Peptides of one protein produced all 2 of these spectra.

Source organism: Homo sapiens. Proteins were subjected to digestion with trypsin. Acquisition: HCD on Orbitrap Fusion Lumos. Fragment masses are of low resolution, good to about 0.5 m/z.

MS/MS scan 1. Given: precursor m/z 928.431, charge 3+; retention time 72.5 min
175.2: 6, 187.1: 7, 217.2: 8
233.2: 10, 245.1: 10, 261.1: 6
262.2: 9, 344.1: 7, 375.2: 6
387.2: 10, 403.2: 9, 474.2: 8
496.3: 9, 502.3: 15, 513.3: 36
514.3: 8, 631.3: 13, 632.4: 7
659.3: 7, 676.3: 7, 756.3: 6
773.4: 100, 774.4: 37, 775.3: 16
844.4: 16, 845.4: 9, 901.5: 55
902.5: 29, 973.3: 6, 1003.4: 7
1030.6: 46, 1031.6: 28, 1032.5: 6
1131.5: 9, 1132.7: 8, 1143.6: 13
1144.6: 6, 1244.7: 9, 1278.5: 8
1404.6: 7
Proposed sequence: ASPFVEGEDAQFTC(cam)TIEGAPYPQIR
Estimated confidence: 0.90
Close rivals: none close
Labelled peaks:
773.4: y(6)
901.5: y(8)
1030.6: y(9)
774.4: y(6)+i
513.3: y(4)
902.5: y(8)+i
1031.6: y(9)+i
844.4: y(7)
502.3: b(5)
631.3: b(6)
1143.6: y(10)
387.2: y(6)^2
845.4: y(7)+i
1131.5: b(11)
403.2: b(4)
1244.7: y(11)
496.3: y(4)-17
514.3: y(4)+i
474.2: a(5)
1132.7: b(11)+i
1278.5: b(12)
1003.4: b(10)
676.3: y(5)
632.4: b(6)+i
659.3: y(5)-17
1404.6: y(12)
756.3: y(6)-17
1144.6: y(10)+i
175.2: y(1)
375.2: a(4)

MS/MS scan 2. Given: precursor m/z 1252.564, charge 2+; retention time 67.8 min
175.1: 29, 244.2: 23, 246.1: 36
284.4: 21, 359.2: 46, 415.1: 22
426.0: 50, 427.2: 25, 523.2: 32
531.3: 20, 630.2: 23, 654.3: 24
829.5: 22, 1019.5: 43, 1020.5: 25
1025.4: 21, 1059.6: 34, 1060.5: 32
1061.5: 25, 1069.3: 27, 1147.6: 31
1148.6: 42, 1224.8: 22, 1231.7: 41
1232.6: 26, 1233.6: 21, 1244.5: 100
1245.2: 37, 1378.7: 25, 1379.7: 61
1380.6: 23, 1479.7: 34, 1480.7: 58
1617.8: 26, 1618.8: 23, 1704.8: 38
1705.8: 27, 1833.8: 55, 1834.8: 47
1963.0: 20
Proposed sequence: (pyro)-QQEGPMFSHTFGDTEAQVGDALR
Estimated confidence: 0.99
Close rivals: none close
Labelled peaks:
1244.5: p-17^2
1833.8: y(17)-17
426.0: b(4)
1834.8: y(17)-17+i
359.2: y(3)
1231.7: y(12)
1059.6: y(10)
1479.7: y(14)
523.2: b(5)
175.1: y(1)
1232.6: y(12)+i
1378.7: y(13)
654.3: b(6)
630.2: y(6)
829.5: y(8)
1025.4: b(9)
531.3: y(5)

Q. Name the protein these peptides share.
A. Obscurin (OBSCN, Q5VST9).